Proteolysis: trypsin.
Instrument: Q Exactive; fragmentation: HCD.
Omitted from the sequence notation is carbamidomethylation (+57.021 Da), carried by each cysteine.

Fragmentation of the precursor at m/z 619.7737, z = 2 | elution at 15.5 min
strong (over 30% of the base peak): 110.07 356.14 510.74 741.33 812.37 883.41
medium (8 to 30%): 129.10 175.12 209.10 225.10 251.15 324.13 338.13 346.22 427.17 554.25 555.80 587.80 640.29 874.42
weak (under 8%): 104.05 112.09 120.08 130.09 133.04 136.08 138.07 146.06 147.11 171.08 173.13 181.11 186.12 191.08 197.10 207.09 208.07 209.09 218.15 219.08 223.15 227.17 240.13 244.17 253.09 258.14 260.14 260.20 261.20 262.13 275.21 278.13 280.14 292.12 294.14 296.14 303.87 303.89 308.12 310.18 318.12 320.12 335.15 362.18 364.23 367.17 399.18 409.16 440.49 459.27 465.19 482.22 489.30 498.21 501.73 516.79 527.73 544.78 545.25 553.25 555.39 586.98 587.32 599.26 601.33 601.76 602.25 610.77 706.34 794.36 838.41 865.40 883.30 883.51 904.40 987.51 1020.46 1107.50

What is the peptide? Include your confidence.
MSHAATSAFCR
ID confidence: 99%

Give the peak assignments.
104.05 imm(M) | 110.07 imm(H) | 112.09 imm(R-NH3) | 120.08 imm(F) | 133.04 imm(C(cam)) | 175.12 y1+ | 181.11 HA-CO internal | 191.08 a2+ | 197.10 SH-CO internal | 207.09 SH-H2O internal | 209.10 HA internal | 219.08 b2+ | 225.10 SH internal | 278.13 SHA-H2O internal | 280.14 HAA internal | 296.14 SHA internal | 318.12 y2-NH3+ | 335.15 y2+ | 338.13 b3-H2O+ | 356.14 b3+ | 367.17 SHAA internal | 399.18 a4+ | 409.16 b4-H2O+ | 427.17 b4+ | 465.19 y3-NH3+ | 482.22 y3+ | 498.21 b5+ | 501.73 y9-H2O++ | 510.74 y9++ | 545.25 y10-H2O++ | 553.25 y4+ | 554.25 y10++ | 599.26 b6+ | 610.77 parent-H2O++ | 640.29 y5+ | 741.33 y6+ | 794.36 y7-H2O+ | 812.37 y7+ | 865.40 y8-H2O+ | 883.41 y8+ | 904.40 b9+ | 1020.46 y9+ | 1107.50 y10+

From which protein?
Disco-interacting protein 2 homolog C (DIP2C, Q9Y2E4), residues 1152 to 1162.

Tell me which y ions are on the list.
y1, y2, y3, y4, y5, y6, y7, y8, y9 and y10.

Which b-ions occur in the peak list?
b2, b3, b4, b5, b6 and b9.